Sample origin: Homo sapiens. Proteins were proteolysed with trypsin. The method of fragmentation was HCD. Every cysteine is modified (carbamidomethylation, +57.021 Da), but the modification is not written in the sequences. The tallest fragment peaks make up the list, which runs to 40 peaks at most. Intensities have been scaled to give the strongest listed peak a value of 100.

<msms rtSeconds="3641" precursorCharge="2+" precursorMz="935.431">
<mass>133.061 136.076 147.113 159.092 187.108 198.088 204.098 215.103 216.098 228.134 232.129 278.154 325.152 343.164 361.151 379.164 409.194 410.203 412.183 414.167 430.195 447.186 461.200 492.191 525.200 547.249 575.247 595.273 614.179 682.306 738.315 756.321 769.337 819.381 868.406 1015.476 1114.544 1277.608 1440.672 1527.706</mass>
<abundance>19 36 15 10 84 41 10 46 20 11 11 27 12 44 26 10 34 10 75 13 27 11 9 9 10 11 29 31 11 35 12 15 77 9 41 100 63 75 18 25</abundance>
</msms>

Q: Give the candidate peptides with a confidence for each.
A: DVQSYYVFVSSWMMK (0.99)

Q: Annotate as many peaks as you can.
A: y(8) = 1015.48; a(2) = 187.11; y(6) = 769.34; y(10) = 1277.61; b(4)-H2O = 412.18; y(9) = 1114.54; b(2) = 215.10; b(3) = 343.16; int(QS-H2O) = 198.09; y(7) = 868.41; immonium Y = 136.08; y(5) = 682.31; y(3) = 409.19; y(4) = 595.27; b(5)-H2O = 575.25; b(4) = 430.20; y(2) = 278.15; int(SSW) = 361.15; y(12) = 1527.71; int(QS) = 216.10; y(11) = 1440.67; b(6) = 756.32; y(1) = 147.11; int(SYY) = 414.17; b(6)-H2O = 738.32; b(3)-H2O = 325.15; int(VQ) = 228.13; int(QSY) = 379.16; immonium W = 159.09; int(SSWM) = 492.19; y(13)-H2O 2+ = 819.38

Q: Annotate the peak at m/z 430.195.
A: Ion: b(4). m/z: 430.195. Corresponds to the first 4 residues (DVQS), charge 1+.

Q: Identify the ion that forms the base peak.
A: m/z 1015.476 represents y(8), namely the last 8 residues (FVSSWMMK), charge 1+.

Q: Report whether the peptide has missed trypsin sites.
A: There are none.

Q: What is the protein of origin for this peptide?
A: WASH complex subunit 4 (WASHC4, Q2M389), residues 401 to 415.